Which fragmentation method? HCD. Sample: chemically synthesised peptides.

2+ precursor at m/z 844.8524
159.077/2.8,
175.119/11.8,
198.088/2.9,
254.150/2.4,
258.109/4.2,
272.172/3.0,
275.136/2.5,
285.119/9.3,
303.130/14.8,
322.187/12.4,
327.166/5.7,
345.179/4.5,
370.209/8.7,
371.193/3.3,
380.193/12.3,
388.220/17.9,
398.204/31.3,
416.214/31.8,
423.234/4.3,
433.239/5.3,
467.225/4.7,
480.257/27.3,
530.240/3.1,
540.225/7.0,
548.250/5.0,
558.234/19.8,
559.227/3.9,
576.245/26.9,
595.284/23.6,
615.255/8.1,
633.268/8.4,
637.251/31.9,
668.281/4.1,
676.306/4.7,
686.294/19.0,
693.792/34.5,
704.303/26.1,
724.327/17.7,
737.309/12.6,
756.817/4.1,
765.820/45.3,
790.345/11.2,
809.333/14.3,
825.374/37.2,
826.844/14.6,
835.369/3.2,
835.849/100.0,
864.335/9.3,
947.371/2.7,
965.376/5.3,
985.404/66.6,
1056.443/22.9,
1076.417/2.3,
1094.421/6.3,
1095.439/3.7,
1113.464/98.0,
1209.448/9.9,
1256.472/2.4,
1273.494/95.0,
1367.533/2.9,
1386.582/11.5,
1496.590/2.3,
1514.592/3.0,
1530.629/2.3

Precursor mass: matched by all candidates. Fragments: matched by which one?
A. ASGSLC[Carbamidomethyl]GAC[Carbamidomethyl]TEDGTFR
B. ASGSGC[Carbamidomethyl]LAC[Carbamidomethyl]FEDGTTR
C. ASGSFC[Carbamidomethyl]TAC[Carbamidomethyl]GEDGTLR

Answer: A, ASGSLC[Carbamidomethyl]GAC[Carbamidomethyl]TEDGTFR. The b and y ion matches total 30 for A, 16 for B and 10 for C.

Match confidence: near certain
Fragment annotation:
835.849 → prec-18^2
1113.464 → y10
1273.494 → y11
985.404 → y8
765.820 → y14^2
825.374 → y7
693.792 → y12^2
637.251 → y11^2
416.214 → b5
398.204 → b5-18
480.257 → y4
576.245 → b6
704.303 → b8
595.284 → y5
1056.443 → y9
558.234 → b6-18
686.294 → b8-18
388.220 → a5
724.327 → y6
303.130 → b4
809.333 → y15^2
737.309 → y13^2
322.187 → y2
175.119 → y1
1386.582 → y12
1209.448 → b12
864.335 → b9
285.119 → b4-18
633.268 → b7
615.255 → b7-18
1094.421 → b11
965.376 → b10
548.250 → a6
676.306 → a8
345.179 → int. SGSL
423.234 → y3
756.817 → y14-18^2
1514.592 → b15
1367.533 → b14
198.088 → b3-18
159.077 → b2
947.371 → b10-18
275.136 → a4
1256.472 → y11-17
1530.629 → y14
1496.590 → b15-18
1076.417 → b11-18